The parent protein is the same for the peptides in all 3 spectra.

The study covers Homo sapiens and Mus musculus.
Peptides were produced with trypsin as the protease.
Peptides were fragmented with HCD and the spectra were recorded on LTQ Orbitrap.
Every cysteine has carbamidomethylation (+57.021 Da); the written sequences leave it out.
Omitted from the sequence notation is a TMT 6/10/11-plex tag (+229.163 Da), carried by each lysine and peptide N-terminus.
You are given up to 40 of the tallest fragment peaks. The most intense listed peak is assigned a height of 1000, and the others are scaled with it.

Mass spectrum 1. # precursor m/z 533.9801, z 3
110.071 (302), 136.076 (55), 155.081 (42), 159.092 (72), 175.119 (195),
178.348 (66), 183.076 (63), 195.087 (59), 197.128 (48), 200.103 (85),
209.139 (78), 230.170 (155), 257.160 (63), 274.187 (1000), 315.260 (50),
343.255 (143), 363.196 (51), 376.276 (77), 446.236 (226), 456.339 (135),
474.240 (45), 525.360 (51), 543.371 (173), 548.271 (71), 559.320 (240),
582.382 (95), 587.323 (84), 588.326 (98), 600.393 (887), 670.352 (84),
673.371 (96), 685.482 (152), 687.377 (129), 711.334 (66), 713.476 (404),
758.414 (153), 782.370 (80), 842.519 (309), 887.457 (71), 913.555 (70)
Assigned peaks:
  175.12 y1
  274.19 y2
  446.24 y4
  559.32 y5
  687.38 y6
  758.41 y7
  887.46 y8
  343.26 b1
  456.34 b2
  543.37 b3
  600.39 b4
  713.48 b5
  842.52 b6
  913.56 b7
  257.16 y2-17
  670.35 y6-17
  525.36 b3-18
  582.38 b4-18
  315.26 a1
  685.48 a5
  200.10 AQ internal
  230.17 intact tag
Call: LISGIEAQLGDVR (99%)

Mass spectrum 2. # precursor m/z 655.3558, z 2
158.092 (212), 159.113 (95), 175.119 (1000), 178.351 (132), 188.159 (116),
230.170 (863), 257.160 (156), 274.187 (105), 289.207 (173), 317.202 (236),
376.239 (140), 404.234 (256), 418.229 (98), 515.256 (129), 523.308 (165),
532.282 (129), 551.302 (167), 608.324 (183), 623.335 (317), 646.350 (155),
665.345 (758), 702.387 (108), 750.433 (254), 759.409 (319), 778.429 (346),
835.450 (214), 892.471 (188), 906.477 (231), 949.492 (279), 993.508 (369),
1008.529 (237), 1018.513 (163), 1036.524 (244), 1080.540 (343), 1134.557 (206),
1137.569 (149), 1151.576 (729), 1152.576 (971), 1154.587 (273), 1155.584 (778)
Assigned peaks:
  175.12 y1
  274.19 y2
  532.28 y6
  702.39 y8
  759.41 y9
  906.48 y10
  993.51 y11
  317.20 b1
  404.23 b2
  551.30 b3
  608.32 b4
  665.35 b5
  778.43 b6
  835.45 b7
  892.47 b8
  949.49 b9
  1036.52 b10
  158.09 y1-17
  257.16 y2-17
  515.26 y6-17
  1018.51 b10-18
  289.21 a1
  376.24 a2
  523.31 a3
  750.43 a6
  1008.53 a10
  646.35 parent-18(2+)
  230.17 intact tag
Call: SSFGGLGGGSVR (99%)

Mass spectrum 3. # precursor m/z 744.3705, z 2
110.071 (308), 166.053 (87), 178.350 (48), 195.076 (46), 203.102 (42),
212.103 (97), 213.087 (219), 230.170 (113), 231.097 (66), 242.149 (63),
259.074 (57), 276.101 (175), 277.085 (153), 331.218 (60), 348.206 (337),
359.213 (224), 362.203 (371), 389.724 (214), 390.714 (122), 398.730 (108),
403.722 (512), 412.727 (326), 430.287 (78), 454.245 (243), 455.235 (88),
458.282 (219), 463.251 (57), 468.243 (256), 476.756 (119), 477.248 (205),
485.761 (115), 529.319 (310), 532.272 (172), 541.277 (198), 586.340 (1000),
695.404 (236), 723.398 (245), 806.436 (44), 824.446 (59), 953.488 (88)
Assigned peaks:
  166.05 y1
  359.21 b1
  458.28 b2
  529.32 b3
  586.34 b4
  723.40 b5
  362.20 b5(2+)
  824.45 b6
  412.73 b6(2+)
  953.49 b7
  477.25 b7(2+)
  541.28 b8(2+)
  276.10 y2-18
  277.09 y2-17
  806.44 b6-18
  403.72 b6-18(2+)
  468.24 b7-18(2+)
  532.27 b8-18(2+)
  331.22 a1
  430.29 a2
  695.40 a5
  203.10 TE-28 internal
  213.09 TE-18 internal
  231.10 TE internal
  242.15 QL internal
  110.07 imm(H)
  230.17 intact tag
Call: EVAGHTEQLQM(ox) (99%)

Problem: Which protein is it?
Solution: Keratin, type I cytoskeletal 19 (KRT19, P08727, Homo sapiens).

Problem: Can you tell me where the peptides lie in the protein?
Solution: SSFGGLGGGSVR (13-24), EVAGHTEQLQM (281-291), LISGIEAQLGDVR (341-353).

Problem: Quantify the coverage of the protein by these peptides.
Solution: Covered residues: 36/400 (9%).